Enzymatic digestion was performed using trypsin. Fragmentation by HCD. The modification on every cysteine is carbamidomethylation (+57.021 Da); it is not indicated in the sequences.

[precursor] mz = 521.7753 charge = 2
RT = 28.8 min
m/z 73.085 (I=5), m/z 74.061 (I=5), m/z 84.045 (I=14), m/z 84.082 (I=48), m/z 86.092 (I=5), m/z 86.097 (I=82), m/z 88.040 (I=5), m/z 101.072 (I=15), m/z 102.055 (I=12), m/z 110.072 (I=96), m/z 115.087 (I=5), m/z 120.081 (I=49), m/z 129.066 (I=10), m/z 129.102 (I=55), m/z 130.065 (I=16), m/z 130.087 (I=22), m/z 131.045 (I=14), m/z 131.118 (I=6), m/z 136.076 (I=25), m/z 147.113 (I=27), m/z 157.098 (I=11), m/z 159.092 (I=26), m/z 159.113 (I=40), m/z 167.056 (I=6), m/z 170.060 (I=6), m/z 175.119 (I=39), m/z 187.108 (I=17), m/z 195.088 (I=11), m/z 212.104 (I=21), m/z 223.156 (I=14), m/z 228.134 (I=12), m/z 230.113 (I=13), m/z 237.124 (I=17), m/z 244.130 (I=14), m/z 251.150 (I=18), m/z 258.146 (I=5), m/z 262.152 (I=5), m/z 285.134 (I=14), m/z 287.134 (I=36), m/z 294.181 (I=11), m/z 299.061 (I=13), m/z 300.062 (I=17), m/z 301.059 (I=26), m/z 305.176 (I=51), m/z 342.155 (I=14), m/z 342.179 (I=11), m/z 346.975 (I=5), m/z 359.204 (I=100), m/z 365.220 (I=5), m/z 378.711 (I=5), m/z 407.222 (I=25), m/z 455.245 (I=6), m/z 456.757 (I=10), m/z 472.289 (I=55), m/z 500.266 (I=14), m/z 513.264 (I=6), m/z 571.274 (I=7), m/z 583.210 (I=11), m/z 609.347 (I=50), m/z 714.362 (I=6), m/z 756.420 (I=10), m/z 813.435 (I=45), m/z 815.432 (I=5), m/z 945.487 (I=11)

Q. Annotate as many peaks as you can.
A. {"y3": 359.204, "immonium H": 110.072, "immonium L/I": 86.097, "y4": 472.289, "internal VG-CO": 129.102, "y5++": 305.176, "y5": 609.347, "immonium F": 120.081, "y7": 813.435, "y1": 175.119, "b3": 287.134, "y7++": 407.222, "b2-H2O": 212.104, "internal HL": 251.150, "b1": 131.045, "internal HL-CO": 223.156, "internal GFH": 342.155, "internal FH": 285.134, "b2": 230.113, "y4-NH3++": 228.134, "y3-NH3": 342.179, "internal VG": 157.098, "y8++": 456.757, "y6": 756.420, "precursor-NH3++": 513.264, "y6++": 378.711, "y2": 262.152}

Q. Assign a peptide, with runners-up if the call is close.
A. [+43.0058]-SVGFHLPSR (confidence 99%)

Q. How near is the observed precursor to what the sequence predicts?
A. The theoretical value, m/z 521.7751, yields a relative error of +0.4 ppm.

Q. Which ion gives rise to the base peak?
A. m/z 359.204 = y3; the last 3 residues (PSR), charge 1+.

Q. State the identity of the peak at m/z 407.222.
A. At m/z 407.222 the ion is y7++, which denotes the last 7 residues (GFHLPSR), charge 2+.